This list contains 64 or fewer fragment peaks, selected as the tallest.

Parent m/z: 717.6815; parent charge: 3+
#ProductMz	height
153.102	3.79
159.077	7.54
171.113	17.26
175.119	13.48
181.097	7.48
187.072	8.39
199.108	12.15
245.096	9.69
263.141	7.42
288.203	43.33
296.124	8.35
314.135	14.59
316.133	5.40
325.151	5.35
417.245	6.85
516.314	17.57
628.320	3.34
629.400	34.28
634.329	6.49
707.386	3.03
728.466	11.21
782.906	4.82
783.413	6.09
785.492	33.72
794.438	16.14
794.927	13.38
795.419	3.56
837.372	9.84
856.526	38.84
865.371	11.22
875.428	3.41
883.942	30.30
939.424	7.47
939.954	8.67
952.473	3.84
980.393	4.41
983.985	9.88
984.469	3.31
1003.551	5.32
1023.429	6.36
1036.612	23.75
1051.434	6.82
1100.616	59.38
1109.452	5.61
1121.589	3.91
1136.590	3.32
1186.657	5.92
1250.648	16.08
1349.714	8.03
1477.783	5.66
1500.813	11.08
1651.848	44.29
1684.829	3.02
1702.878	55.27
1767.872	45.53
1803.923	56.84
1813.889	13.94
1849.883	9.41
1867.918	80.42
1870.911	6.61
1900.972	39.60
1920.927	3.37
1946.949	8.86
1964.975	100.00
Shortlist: no reliable match

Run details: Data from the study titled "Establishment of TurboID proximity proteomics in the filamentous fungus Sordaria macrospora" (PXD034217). Organism: Sordaria macrospora. Conditions of this sample: material: mycelium; medium: Sordaria Westergaard's medium with 50 nM biotin and 40 mg/L arginine; time: 4 days growth; treatment: biotin boost 10 µM, 30 min; extract: biotin affinity purification (Strep-Tactin). Protease used: trypsin. Spectra from Q Exactive HF. Note that fragments of known charge are reported as if singly charged.